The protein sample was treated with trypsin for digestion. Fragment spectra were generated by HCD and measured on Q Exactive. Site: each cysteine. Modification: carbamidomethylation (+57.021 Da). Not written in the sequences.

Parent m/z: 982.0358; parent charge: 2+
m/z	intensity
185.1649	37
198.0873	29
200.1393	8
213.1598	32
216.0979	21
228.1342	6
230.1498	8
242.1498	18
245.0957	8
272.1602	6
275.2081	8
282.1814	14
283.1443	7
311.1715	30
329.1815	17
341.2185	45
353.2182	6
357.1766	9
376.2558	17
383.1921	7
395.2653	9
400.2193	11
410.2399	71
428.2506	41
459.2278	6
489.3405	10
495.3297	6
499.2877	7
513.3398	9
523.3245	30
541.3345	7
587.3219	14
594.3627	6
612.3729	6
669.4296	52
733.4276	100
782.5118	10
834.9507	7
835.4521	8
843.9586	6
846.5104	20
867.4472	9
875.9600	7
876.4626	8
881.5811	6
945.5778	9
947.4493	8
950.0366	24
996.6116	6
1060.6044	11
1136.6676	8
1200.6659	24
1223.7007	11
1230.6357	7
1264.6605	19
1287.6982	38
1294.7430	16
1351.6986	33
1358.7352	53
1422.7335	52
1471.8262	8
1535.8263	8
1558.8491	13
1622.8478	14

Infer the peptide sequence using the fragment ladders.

Taking the precursor at m/z 982.0358 with its charge of 2+, we get a neutral mass of 1962.057 Da.

y series | from C-terminus | start H2O + H+ (19.018):
y2 275.2081: +256.1903 = tentatively K + K
y3 376.2558: +101.0477 = T
y4 489.3405: +113.0847 = L/I
y6 733.4276: +244.0871 = maybe D + E, or M(+15.99) + P; order not shown
y7 846.5104: +113.0828 = L/I
y8 945.5778: +99.0674 = V
y9 1060.6044: +115.0266 = D
y11 1264.6605: +204.0561 = maybe G + M(+15.99); order not shown
y12 1351.6986: +87.0381 = S
y13 1422.7335: +71.0349 = A
y14 1535.8263: +113.0928 = L/I
y15 1622.8478: +87.0215 = S
Going from the last y ion to the whole peptide (MH+): 340.22 = a gap of unknown composition

b series, read from the N-terminus, starting from a proton (1.007):
b2 213.1598: +212.1525 = maybe L/I + V; order not shown
b3 341.2185: +128.0587 = Q
b4 428.2506: +87.0321 = S
b5 541.3345: +113.0839 = L/I
b6 612.3729: +71.0384 = A
b? 1230.6357: +618.2628 = a gap of unknown composition

These singly charged ions give only part of the sequence: [gap 212.1525]QSLAS[gap 204.0561]DVL[gap 244.0871]LT[gap 256.1903]. Each L may be isoleucine.

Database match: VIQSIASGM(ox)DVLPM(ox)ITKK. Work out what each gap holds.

VI accounts for the 212.1525 gap (calc. 212.152).
GM(ox) accounts for the 204.0561 gap (calc. 204.057).
PM(ox) accounts for the 244.0871 gap (calc. 244.088).
KK accounts for the 256.1903 gap (calc. 256.190).
Calculated mass 1962.053 Da; observed 1962.057 Da.

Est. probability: 99%
Peaks accounted for: 275.2081 y2 +KK | 376.2558 y3 +T | 489.3405 y4 +I | 733.4276 y6 +PM(ox) | 846.5104 y7 +L | 945.5778 y8 +V | 1060.6044 y9 +D | 1264.6605 y11 +GM(ox) | 1351.6986 y12 +S | 1422.7335 y13 +A | 1535.8263 y14 +I | 1622.8478 y15 +S | 875.9600 y16^2 +Q | 213.1598 b2 +VI | 341.2185 b3 +Q | 428.2506 b4 +S | 541.3345 b5 +I | 612.3729 b6 +A | 1230.6357 b12 | 669.4296 y6-64 | 782.5118 y7-64 | 881.5811 y8-64 | 996.6116 y9-64 | 1200.6659 y11-64 | 1287.6982 y12-64 | 1358.7352 y13-64 | 1471.8262 y14-64 | 1558.8491 y15-64 | 843.9586 y16-64^2 | 867.4472 y16-17^2 | 410.2399 b4-18 | 523.3245 b5-18 | 594.3627 b6-18 | 185.1649 a2 | 513.3398 a5 | 950.0366 parent-64^2 | 198.0873 int. QS-18 | 216.0979 int. QS | 230.1498 int. TK | 242.1498 int. IQ | 245.0957 int. PM(ox) | 272.1602 int. SIA | 311.1715 int. IQS-18 | 329.1815 int. IQS | 400.2193 int. QSIA | 459.2278 int. PM(ox)IT | 587.3219 int. PM(ox)ITK | 876.4626 y16^2 M+1